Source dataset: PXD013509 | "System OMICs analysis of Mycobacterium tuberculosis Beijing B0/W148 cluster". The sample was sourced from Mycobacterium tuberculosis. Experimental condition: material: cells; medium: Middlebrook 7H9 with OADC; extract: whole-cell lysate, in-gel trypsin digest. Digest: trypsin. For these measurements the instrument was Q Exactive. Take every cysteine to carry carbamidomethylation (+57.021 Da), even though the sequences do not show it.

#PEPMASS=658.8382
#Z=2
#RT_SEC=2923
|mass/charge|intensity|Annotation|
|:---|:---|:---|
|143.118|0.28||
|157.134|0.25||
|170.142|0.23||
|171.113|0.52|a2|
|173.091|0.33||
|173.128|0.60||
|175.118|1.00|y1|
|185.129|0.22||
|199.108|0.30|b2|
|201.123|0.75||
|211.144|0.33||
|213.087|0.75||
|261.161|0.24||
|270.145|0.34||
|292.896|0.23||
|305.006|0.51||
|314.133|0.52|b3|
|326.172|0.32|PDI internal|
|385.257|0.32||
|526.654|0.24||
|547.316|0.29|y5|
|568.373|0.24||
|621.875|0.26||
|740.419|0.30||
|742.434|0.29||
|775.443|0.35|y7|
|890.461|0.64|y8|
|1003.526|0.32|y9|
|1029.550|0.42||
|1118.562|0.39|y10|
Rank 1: TPDIDEVGITTR
Confidence: very strong
Next best: none in contention
Chemical formula: C55H93N15O22
Explained intensity: 40%
Backbone bonds with an ion: 6 of 11
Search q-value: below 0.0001
Protein's organism: Mycobacterium tuberculosis
Precursor neutral mass: 1315.662 Da